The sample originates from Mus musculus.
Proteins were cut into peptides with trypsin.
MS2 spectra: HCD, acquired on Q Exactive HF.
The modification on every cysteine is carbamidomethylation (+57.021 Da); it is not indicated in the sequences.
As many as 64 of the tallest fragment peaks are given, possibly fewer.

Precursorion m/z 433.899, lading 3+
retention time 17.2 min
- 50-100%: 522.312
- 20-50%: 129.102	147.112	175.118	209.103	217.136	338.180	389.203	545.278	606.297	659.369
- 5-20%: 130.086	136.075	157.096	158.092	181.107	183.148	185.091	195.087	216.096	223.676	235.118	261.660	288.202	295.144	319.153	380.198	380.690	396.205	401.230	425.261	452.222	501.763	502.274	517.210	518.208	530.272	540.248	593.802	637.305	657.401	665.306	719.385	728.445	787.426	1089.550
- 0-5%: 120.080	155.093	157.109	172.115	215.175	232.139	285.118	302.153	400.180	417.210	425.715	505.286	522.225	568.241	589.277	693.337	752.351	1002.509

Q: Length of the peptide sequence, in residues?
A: The peptide has 11 residues.

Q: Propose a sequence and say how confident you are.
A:
1. IPSSQQHPHLR (0.99)

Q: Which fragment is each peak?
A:
mz,ion
175.118,y1
288.202,y2
425.261,y3
522.312,y4
261.660,y4++
659.369,y5
787.426,y6
1002.509,y8
501.763,y8++
1089.550,y9
545.278,y9++
593.802,y10++
396.205,y10+++
157.109,y1-H2O
158.092,y1-NH3
505.286,y4-NH3
380.690,b7-H2O++
183.148,a2
400.180,int(PSSQ)